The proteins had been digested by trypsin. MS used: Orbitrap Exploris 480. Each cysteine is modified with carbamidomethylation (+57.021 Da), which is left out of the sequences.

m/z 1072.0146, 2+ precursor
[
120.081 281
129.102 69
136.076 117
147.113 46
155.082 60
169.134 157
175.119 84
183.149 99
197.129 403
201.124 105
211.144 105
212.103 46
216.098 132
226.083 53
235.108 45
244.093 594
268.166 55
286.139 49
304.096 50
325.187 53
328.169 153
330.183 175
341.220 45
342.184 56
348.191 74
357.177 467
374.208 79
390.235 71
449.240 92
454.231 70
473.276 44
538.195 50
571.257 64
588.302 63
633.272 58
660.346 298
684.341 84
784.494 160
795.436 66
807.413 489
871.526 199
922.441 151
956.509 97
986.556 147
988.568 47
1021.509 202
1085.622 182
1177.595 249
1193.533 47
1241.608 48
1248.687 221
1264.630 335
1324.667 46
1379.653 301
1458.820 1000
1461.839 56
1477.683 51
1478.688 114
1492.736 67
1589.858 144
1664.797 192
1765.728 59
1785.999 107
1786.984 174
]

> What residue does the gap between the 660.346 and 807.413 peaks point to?
Difference 147.067, in line with phenylalanine (F) (residue mass 147.068).

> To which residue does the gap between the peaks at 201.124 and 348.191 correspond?
Gap: 147.067 | Match: phenylalanine (F) | Residue mass: 147.068

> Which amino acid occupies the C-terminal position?
Arginine (R).

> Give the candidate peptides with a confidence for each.
ISFMGDIDSGVVDFPTWTR, 0.99

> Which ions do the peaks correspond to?
175.119: y1
660.346: y5
807.413: y6
922.441: y7
1021.509: y8
1177.595: y10
1264.630: y11
1379.653: y12
1492.736: y13
1664.797: y15
201.124: b2
348.191: b3
330.183: b3-H2O
633.272: b6-H2O
286.139: int GDI
304.096: int MGD
120.081: Imm-F

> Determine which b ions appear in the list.
b2 and b3.

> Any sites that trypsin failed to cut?
There are none.

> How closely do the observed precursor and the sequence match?
The m/z should be 1072.0119 in theory, so the error is +2.5 ppm.